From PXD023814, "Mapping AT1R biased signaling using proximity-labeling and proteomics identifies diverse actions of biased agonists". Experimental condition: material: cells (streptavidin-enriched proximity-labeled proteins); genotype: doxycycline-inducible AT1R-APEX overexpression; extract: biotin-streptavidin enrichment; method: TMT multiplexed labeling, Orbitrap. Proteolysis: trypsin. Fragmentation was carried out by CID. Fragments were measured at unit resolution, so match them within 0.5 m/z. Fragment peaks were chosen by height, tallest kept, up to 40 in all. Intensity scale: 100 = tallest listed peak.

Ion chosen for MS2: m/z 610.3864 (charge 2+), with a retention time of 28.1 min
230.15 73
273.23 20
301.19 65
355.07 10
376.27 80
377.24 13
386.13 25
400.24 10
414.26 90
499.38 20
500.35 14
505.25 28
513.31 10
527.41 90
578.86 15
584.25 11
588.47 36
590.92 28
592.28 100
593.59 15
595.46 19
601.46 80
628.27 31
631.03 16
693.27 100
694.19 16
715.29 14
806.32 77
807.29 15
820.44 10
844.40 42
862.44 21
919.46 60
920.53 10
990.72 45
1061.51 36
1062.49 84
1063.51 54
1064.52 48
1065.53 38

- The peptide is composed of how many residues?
  It contains 7 residues.

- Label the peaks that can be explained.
  y1: 376.27
y2: 505.25
y3: 592.28
y4: 693.27
y5: 806.32
y6: 919.46
b1: 301.19
b2: 414.26
b3: 527.41
b4: 628.27
b5: 715.29
b6: 844.40
a1: 273.23
a2: 386.13
a3: 499.38
p-H2O^2: 601.46
y1 M+1: 377.24
y4 M+1: 694.19
y5 M+1: 807.29
y6 M+1: 920.53

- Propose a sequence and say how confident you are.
  [TMT6plex]-ALLTSEK[TMT6plex] (very high, 99%)